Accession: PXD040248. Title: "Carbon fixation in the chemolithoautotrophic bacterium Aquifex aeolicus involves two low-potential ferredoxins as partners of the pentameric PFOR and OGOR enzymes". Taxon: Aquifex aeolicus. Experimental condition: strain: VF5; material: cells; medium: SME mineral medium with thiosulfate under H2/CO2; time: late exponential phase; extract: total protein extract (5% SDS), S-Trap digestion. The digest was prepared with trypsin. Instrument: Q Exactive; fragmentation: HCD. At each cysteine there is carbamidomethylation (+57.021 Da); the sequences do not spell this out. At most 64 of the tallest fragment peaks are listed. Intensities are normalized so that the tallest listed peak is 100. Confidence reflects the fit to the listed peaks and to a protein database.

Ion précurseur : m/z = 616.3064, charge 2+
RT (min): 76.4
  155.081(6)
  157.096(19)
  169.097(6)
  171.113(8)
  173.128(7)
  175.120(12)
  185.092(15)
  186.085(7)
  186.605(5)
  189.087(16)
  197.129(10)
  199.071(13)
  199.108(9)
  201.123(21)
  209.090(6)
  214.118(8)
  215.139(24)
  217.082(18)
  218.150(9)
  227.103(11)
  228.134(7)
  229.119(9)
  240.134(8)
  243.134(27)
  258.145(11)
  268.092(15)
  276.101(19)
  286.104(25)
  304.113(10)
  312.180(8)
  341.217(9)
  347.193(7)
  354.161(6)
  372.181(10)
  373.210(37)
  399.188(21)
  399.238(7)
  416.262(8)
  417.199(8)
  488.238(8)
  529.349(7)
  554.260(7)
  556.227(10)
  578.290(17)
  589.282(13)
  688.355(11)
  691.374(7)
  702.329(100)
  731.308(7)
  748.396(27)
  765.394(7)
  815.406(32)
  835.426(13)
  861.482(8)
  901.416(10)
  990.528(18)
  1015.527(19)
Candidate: DTSLLPEEEAK (0.99)
PTMs: none
Chemical formula: C52H86N12O22
Calculated mass: 1230.5980 Da
Precursor error: +0.2 ppm
Source protein: L-aspartate oxidase (nadB, O66973)
Location: 8-18
Taxon: Aquifex aeolicus
Neutral mass: 1230.598 Da
Peptide ends: one end was not made by the enzyme
Marked peaks:
218.150,y2
347.193,y3
702.329,y6
815.406,y7
1015.527,y9
217.082,b2
304.113,b3
417.199,b4
201.123,y2-NH3
199.071,b2-H2O
286.104,b3-H2O
399.188,b4-H2O
189.087,a2
556.227,int. PEEEA